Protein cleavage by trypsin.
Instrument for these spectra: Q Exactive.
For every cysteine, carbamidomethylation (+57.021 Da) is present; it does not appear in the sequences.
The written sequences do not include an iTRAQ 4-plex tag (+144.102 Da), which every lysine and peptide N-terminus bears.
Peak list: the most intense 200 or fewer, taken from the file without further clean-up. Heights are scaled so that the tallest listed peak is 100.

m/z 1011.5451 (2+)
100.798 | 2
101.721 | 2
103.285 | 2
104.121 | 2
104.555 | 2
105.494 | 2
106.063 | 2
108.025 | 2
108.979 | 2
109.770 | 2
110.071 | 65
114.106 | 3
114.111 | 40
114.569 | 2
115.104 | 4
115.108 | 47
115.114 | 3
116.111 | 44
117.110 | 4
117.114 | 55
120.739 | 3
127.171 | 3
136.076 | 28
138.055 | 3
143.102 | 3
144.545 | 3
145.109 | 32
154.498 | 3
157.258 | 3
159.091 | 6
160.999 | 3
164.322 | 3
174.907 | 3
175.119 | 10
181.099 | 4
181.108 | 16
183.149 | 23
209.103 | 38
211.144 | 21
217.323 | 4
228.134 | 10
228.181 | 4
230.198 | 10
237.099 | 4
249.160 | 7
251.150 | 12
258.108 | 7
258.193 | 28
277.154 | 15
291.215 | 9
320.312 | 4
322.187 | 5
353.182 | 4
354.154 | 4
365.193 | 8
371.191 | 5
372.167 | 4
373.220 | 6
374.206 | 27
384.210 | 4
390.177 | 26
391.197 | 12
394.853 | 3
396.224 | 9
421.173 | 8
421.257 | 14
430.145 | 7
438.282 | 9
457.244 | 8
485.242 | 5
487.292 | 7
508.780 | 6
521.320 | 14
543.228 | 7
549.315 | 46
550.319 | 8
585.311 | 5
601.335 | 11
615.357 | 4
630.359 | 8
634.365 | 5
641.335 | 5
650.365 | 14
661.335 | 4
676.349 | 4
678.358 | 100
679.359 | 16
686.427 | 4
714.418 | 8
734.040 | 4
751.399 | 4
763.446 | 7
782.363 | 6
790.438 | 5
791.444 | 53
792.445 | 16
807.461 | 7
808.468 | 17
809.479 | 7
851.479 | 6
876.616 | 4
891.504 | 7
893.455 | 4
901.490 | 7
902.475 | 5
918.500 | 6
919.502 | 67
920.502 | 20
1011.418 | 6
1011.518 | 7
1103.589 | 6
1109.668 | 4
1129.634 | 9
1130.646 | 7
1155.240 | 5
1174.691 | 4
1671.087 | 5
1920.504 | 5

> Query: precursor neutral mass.
The m/z less the proton mass (1.00728), all multiplied by 2, is 2021.076 Da.

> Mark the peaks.
* 390.18 = y3
* 893.46 = y7
* 1103.59 = y9
* 258.19 = b1
* 421.26 = b2
* 549.32 = b3
* 678.36 = b4
* 791.44 = b5
* 919.50 = b6
* 1129.63 = b8
* 372.17 = y3-18
* 661.34 = b4-17
* 901.49 = b6-18
* 902.48 = b6-17
* 230.20 = a1
* 521.32 = a3
* 650.37 = a4
* 763.45 = a5
* 891.50 = a6
* 181.11 = int HA-28
* 183.15 = int PL-28
* 209.10 = int HA
* 211.14 = int PL
* 228.13 = int LN
* 249.16 = int LY-28
* 251.15 = int LH
* 258.11 = int QE
* 277.15 = int LY
* 322.19 = int LHA
* 353.18 = int QEL-18
* 365.19 = int NLH
* 371.19 = int QEL
* 374.21 = int PLY
* 391.20 = int YLN
* 421.17 = int YQE
* 487.29 = int PLYL
* 601.34 = int PLYLN
* 714.42 = int PLYLNL
* 110.07 = imm. H
* 136.08 = imm. Y
* 145.11 = tag ion
* 114.11 = reporter
* 114.11 = reporter
* 115.10 = reporter
* 115.11 = reporter
* 115.11 = reporter
* 116.11 = reporter
* 117.11 = reporter
* 117.11 = reporter
* 550.32 = b3 iso1
* 679.36 = b4 iso1
* 792.45 = b5 iso1
* 920.50 = b6 iso1
* 1130.65 = b8 iso1

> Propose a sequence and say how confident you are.
LYQELQPLYLNLHAY (high)

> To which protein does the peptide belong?
Angiotensin-converting enzyme (Ace, P09470), residues 846 to 860.